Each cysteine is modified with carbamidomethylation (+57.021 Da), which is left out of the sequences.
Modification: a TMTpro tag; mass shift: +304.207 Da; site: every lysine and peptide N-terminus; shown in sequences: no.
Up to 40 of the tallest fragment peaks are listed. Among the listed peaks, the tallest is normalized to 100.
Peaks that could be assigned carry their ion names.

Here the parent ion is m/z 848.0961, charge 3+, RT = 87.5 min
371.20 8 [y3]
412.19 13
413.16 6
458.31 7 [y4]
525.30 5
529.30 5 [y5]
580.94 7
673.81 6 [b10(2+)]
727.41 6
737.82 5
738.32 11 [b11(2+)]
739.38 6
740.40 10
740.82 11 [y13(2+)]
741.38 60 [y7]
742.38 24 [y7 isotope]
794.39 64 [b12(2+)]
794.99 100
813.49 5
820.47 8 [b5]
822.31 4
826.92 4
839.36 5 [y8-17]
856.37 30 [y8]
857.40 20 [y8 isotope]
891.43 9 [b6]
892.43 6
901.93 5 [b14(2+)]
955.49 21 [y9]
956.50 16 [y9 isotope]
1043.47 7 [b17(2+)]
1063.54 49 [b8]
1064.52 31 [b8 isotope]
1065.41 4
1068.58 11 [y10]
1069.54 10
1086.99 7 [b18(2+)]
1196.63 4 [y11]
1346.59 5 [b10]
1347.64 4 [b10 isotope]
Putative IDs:
#1 VTEDAAGDPWQLVDPDASPVR (firm, 99%)
Modified residues: only the fixed ones; Mass error: -0.3 ppm; Bond coverage: 11 of 20; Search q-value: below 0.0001; Protein: Siderophore biosynthesis non-ribosomal peptide synthetase modules (KY5_3423, A0A291Q9R1); Location: 65-85; Protein's organism: Streptomyces formicae; Residues the ladder does not order: V1-A5, G7-D8, P9-W10, P15-D16, P19-R21

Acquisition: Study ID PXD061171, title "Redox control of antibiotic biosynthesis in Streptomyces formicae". Source organism: Streptomyces formicae. The sample: material: whole-cell biomass; medium: SFM agar; time: 5 days growth. The digestion used trypsin. Measured on Orbitrap Eclipse (CID). MS2 resolution: low (0.5 m/z tolerance).